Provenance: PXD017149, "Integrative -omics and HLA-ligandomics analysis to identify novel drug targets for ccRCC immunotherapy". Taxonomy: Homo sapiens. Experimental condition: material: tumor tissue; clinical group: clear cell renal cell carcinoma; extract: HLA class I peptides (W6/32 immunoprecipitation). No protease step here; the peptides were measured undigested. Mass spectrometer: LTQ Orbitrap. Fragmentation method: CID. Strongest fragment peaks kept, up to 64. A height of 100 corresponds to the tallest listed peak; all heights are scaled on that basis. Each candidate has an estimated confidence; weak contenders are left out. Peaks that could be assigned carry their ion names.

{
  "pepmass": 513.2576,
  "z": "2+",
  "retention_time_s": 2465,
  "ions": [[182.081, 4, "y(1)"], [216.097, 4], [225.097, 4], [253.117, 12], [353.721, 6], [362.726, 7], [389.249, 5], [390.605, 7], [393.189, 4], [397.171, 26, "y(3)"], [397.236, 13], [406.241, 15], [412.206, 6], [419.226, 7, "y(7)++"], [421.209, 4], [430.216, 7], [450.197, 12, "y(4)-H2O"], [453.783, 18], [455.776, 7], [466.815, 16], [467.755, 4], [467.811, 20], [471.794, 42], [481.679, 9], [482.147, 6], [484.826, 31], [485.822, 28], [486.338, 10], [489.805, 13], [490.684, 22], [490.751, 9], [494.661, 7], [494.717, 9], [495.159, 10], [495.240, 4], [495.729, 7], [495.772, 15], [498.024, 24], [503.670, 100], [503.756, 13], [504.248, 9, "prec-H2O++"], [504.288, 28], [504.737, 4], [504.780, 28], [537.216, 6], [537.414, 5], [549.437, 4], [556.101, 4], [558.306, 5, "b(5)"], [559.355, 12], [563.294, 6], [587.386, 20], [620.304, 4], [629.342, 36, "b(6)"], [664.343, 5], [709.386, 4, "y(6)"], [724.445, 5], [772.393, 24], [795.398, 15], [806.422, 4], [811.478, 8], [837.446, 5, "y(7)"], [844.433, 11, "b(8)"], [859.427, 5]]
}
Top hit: GMQKLASQY (confidence 99%)
Molecular formula: C44H72N12O14S; Calculated monoisotopic mass: 1024.5012 Da; Precursor error: -0.5 ppm; Intensity explained: 14%; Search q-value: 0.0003; From protein: F-BAR and double SH3 domains protein 2 (FCHSD2, O94868); Residues: 56-64; Organism: Homo sapiens